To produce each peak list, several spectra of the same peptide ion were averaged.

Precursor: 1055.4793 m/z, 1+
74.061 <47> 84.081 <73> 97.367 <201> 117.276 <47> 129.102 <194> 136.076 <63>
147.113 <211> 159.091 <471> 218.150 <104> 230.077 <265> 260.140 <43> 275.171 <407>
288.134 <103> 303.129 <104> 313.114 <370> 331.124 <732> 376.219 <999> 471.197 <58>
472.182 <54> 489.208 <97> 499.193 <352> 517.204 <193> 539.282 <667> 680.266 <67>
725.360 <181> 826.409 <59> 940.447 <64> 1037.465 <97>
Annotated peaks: immonium T = 74.061; immonium K-NH3 = 84.081; y1-H2O = 129.102; immonium Y = 136.076; y1 = 147.113; immonium W = 159.091; y2 = 218.150; b2 = 230.077; internal TW-CO = 260.140; y3 = 275.171; internal TW = 288.134; a3 = 303.129; b3 = 331.124; y4 = 376.219; a4 = 489.208; b4-H2O = 499.193; b4 = 517.204; y5 = 539.282; b5 = 680.266; y6 = 725.360; y7 = 826.409; y8 = 940.447; precursor-H2O = 1037.465
Matches:
- DNTWYTGAK - very high, 99%
PTMs: none
Explained intensity: 88%
Bond coverage: 8 of 8
Source protein: Outer membrane protein A (ompA, P0A910)
Order not shown by the fragments: none

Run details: Source species: Escherichia coli. Fragmentation by HCD.